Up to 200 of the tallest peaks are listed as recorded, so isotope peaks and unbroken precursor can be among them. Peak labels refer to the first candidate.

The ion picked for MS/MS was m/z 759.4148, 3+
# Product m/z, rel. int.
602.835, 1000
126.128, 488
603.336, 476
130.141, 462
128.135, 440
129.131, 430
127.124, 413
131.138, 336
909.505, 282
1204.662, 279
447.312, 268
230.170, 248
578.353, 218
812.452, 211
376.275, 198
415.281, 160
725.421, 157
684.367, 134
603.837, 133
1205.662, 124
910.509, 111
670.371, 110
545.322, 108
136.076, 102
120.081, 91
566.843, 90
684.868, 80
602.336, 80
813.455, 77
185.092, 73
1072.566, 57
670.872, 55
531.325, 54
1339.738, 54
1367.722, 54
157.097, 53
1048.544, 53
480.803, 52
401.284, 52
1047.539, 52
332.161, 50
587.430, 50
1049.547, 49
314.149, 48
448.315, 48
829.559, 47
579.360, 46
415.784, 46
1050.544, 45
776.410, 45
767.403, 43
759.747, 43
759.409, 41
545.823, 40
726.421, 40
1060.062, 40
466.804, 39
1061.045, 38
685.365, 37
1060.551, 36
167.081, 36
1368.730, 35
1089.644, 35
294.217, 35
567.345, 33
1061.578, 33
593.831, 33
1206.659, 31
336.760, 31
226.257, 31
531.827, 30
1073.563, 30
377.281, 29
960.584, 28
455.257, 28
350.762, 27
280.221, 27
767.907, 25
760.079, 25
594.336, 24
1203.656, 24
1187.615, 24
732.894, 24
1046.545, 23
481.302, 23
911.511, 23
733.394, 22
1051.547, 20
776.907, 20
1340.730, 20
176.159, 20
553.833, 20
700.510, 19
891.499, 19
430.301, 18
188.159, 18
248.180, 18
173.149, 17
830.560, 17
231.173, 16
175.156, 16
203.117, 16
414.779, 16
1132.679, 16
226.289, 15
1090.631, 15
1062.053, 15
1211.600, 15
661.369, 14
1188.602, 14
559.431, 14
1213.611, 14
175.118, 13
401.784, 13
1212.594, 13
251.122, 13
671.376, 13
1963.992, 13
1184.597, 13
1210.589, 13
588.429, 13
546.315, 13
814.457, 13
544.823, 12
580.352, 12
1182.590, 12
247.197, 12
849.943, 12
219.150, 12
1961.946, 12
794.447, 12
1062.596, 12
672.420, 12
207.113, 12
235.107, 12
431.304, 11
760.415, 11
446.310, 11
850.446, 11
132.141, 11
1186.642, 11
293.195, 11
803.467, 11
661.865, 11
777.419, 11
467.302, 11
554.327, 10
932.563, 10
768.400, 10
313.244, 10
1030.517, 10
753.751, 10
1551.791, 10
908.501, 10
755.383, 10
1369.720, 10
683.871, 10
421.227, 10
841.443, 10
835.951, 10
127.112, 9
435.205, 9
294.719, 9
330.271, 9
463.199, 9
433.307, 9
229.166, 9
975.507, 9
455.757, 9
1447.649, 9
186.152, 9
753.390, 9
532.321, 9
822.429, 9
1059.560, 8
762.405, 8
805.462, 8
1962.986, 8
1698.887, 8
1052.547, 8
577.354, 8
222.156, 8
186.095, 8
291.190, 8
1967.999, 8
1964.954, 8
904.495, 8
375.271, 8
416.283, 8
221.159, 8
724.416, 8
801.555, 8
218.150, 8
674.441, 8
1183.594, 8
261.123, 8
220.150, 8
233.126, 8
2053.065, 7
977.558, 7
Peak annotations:
376.28,y1
447.31,y2
578.35,y3
725.42,y4
812.45,y5
909.51,y6
455.26,y6^2
1072.57,y7
587.43,b1
294.22,b1^2
700.51,b2
350.76,b2^2
829.56,b3
415.28,b3^2
480.80,b4^2
1089.64,b5
545.32,b5^2
1204.66,b6
602.84,b6^2
1367.72,b7
684.37,b7^2
732.89,b8^2
776.41,b9^2
1698.89,b10
849.94,b10^2
794.45,y5-H2O
891.50,y6-H2O
1186.64,b6-H2O
593.83,b6-H2O^2
767.40,b9-H2O^2
559.43,a1
801.56,a3
1339.74,a7
759.41,precursor^3
157.10,internal PS-CO
167.08,internal PS-H2O
185.09,internal PS
207.11,internal SF-CO
233.13,internal YP-CO
235.11,internal SF
261.12,internal YP
314.15,internal PSF-H2O
332.16,internal PSF
463.20,internal PSFM
120.08,immonium F
136.08,immonium Y
230.17,whole tag
126.13,tag reporter
127.12,tag reporter
128.14,tag reporter
129.13,tag reporter
130.14,tag reporter
131.14,tag reporter
132.14,tag reporter isotope
186.10,internal PS isotope
231.17,whole tag isotope
294.72,b1^2 isotope
377.28,y1 isotope
415.78,b3^2 isotope
416.28,b3^2 2nd isotope
448.32,y2 isotope
455.76,y6^2 isotope
481.30,b4^2 isotope
545.82,b5^2 isotope
579.36,y3 isotope
588.43,b1 isotope
594.34,b6-H2O^2 isotope
603.34,b6^2 isotope
603.84,b6^2 2nd isotope
684.87,b7^2 isotope
685.37,b7^2 2nd isotope
726.42,y4 isotope
733.39,b8^2 isotope
759.75,precursor^3 isotope
760.08,precursor^3 2nd isotope
760.42,precursor^3 3rd isotope
767.91,b9-H2O^2 isotope
776.91,b9^2 isotope
813.46,y5 isotope
814.46,y5 2nd isotope
830.56,b3 isotope
850.45,b10^2 isotope
910.51,y6 isotope
911.51,y6 2nd isotope
1073.56,y7 isotope
1205.66,b6 isotope
1206.66,b6 2nd isotope
1340.73,a7 isotope
1368.73,b7 isotope
Suggested sequence: (tmt)-K(tmt)LEMEDYPSFMAK(tmt)
Estimated probability: 99%
PTMs: a TMT 6/10/11-plex tag on the N-terminus, a TMT 6/10/11-plex tag on K1 and a TMT 6/10/11-plex tag on K13; Elemental formula: C95[13C]12H169N18[15N]3O28S2; Precursor error: +1.1 ppm; Cleavages seen: 12 of 12; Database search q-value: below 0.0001; From protein: Protein AATF (AATF, Q9NY61); Organism: Homo sapiens; Neutral mass: 2275.223 Da; Stretches of unproven order: none

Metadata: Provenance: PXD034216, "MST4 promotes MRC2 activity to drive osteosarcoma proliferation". This one is from Homo sapiens. Sample conditions: strain: SaOS-2; material: osteosarcoma cells; tmt mix: MST4 overexpression and empty vector control, three replicates each. The protease here was trypsin. Fragmentation: HCD; instrument: Orbitrap Fusion.